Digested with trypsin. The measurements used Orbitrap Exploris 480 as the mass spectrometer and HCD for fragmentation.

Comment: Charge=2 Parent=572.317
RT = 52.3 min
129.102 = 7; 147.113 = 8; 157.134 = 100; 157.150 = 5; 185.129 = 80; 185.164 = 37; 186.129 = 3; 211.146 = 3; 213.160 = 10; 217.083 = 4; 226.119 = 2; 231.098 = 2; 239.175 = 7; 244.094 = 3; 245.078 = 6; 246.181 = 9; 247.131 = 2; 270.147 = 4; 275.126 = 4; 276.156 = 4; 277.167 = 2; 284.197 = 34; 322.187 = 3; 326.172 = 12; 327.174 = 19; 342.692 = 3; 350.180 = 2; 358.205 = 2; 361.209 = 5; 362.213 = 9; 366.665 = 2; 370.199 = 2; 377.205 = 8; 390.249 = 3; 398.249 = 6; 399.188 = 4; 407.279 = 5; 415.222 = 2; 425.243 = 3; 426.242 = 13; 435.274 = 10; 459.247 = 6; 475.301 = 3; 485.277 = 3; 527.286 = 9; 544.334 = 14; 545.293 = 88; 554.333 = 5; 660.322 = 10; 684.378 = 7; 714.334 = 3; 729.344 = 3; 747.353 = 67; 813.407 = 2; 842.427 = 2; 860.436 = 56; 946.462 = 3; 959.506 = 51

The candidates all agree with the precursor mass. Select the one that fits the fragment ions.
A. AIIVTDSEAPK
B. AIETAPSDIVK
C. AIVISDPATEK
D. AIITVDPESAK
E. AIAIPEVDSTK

AIVISDPATEK, choice C.

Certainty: confident
Peak assignments: 147.113 (y1 +K), 276.156 (y2 +E), 377.205 (y3 +T), 545.293 (y5 +PA), 660.322 (y6 +D), 747.353 (y7 +S), 860.436 (y8 +I), 959.506 (y9 +V), 185.129 (b2 +AI), 284.197 (b3 +V), 129.102 (y1-H2O), 527.286 (y5-H2O), 729.344 (y7-H2O), 842.427 (y8-H2O), 157.134 (a2), 185.164 (int. IV-CO), 213.160 (int. IV), 231.098 (int. TE), 270.147 (int. PAT), 399.188 (int. PATE), 415.222 (int. VISD)